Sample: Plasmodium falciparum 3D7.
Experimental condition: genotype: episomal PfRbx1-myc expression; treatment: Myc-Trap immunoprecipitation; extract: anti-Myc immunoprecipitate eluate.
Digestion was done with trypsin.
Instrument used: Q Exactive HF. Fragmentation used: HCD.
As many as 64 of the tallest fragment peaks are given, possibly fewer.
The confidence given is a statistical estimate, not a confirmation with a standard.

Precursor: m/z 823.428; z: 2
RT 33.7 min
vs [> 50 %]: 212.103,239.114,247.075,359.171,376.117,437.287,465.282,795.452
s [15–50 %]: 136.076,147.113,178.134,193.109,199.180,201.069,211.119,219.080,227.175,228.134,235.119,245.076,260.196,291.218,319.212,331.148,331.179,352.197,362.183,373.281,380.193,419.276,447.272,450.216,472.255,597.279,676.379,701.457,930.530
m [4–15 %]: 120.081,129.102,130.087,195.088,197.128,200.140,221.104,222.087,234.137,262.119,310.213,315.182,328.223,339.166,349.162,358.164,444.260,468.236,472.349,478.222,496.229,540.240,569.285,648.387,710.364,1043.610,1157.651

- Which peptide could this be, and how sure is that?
  MDELNINDGATVLLK [99%]

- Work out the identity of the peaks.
  147.113 [y(1)]; 260.196 [y(2)]; 373.281 [y(3)]; 472.349 [y(4)]; 701.457 [y(7)]; 930.530 [y(9)]; 1043.610 [y(10)]; 1157.651 [y(11)]; 247.075 [b(2)]; 376.117 [b(3)]; 129.102 [y(1)-18]; 130.087 [y(1)-17]; 219.080 [a(2)]